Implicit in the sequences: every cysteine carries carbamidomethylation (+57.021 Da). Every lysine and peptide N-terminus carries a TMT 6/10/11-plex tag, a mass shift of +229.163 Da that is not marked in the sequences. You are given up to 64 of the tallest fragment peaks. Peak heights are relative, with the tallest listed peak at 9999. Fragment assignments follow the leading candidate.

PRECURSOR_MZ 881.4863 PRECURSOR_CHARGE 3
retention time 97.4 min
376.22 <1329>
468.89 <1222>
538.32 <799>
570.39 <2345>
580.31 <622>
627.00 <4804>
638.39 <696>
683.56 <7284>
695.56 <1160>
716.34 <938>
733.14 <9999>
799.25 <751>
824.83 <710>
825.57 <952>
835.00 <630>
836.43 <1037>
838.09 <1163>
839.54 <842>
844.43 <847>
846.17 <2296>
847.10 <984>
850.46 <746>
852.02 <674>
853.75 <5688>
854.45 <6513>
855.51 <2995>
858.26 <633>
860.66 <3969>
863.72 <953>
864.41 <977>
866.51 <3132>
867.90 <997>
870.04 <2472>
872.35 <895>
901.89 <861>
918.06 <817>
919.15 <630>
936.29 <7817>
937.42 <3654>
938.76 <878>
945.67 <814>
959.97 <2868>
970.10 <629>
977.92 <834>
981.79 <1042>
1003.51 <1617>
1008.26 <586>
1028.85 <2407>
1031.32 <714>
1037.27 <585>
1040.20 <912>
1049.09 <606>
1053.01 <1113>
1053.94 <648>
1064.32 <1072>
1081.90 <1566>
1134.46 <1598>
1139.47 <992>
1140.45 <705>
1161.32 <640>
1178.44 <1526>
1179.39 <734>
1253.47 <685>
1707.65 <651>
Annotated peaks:
376.22	y1
468.89	y7^2
570.39	b9^2
580.31	y3
627.00	b10^2
683.56	b11^2
695.56	y11^2 or y4
733.14	b12^2
839.54	y6
854.45	b14^2
901.89	y15^2
936.29	y7
937.42	y7+i
1008.26	y17^2
1040.20	b8
1064.32	y8
1134.46	b20^2
1139.47	b9
1140.45	b9+i
1161.32	y9-NH3
1178.44	y9
1179.39	y9+i
Best match: LAVDDPEAVLLVNQPGSDGFK
Probability: 90%
Other candidates: n/a
Modifications: only the fixed ones | Molecular formula: C113[13C]8H194N26[15N]2O37 | Backbone bonds with an ion: 12 of 20 | Protein: FRAS1-related extracellular matrix protein 2 (Frem2, Q6NVD0) | Organism: Mus musculus

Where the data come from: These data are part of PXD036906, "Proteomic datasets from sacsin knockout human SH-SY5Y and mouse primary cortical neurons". The specimen is from Mus musculus. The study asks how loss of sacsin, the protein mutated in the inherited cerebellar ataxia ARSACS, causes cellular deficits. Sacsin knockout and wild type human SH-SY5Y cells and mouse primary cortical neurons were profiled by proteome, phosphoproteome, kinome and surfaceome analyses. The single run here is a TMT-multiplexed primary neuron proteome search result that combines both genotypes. Digestion enzyme: trypsin. The method of fragmentation was CID. Fragment masses are of low resolution, good to about 0.5 m/z.